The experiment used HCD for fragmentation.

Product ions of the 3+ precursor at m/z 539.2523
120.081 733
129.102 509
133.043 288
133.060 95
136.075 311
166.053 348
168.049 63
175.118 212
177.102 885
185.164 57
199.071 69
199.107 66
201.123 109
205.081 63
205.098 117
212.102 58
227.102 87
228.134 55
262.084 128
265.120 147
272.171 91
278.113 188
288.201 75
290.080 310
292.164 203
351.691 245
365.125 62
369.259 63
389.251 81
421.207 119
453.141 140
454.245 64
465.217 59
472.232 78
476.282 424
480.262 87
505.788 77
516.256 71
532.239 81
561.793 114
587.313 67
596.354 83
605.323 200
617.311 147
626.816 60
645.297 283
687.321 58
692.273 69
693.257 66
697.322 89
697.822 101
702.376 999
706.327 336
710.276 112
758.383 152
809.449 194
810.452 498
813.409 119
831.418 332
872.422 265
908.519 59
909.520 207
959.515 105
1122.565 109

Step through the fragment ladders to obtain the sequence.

The precursor ion at m/z 539.2523 carries charge 3+, so its neutral mass is 1614.735 Da.

y-ion series, C-terminus onward, starting at 19.018 (water plus a proton):
y1 175.118: +156.100 = R
y2 288.201: +113.083 = L/I
y3 389.251: +101.050 = T
y4 476.282: +87.031 = S
y5 605.323: +129.041 = E
y6 702.376: +97.053 = P
y7 831.418: +129.042 = E
y8 959.515: +128.097 = K
y9 1122.565: +163.050 = Y
Beyond the last y ion, up to the whole peptide (MH+): 493.18 = an unassigned stretch

In the b series, reading runs from the N-terminus and begins at a proton (1.007):
b2 205.098: +204.091 = a gap that may be F + G (this step gives no order)
b3 365.125: +160.027 = C(+57.02)

b 365.125 plus y 1122.565 differs from the neutral mass plus two protons by 129.06 = E

From these steps alone: [204.091]C[+57.0215]EYKEPESTLR. Leu and Ile weigh the same, so both are written L.

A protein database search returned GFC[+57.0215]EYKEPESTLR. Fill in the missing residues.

GF accounts for the 204.091 gap (calc. 204.090).
Calculated mass 1614.735 Da; observed 1614.735 Da.

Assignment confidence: 0.99
Interpreted peaks: imm(F) (120.081) | imm(C(cam)) (133.043) | imm(Y) (136.075) | y1 (175.118) | a2 (177.102) | internal EP-CO (199.107) | b2 (205.098) | internal EP (227.102) | internal C[+57.0215]E-CO (262.084) | y2 (288.201) | internal C[+57.0215]E (290.080) | internal YK (292.164) | y6^2 (351.691) | b3 (365.125) | y3 (389.251) | internal EYK (421.207) | internal C[+57.0215]EY (453.141) | y4 (476.282) | y8^2 (480.262) | y9^2 (561.793) | y5-H2O (587.313) | y5 (605.323) | y10-H2O^2 (617.311) | y11-H2O^2 (697.322) | y11-NH3^2 (697.822) | y6 (702.376) | y11^2 (706.327) | y7-H2O (813.409) | y7 (831.418) | y8 (959.515) | y9 (1122.565)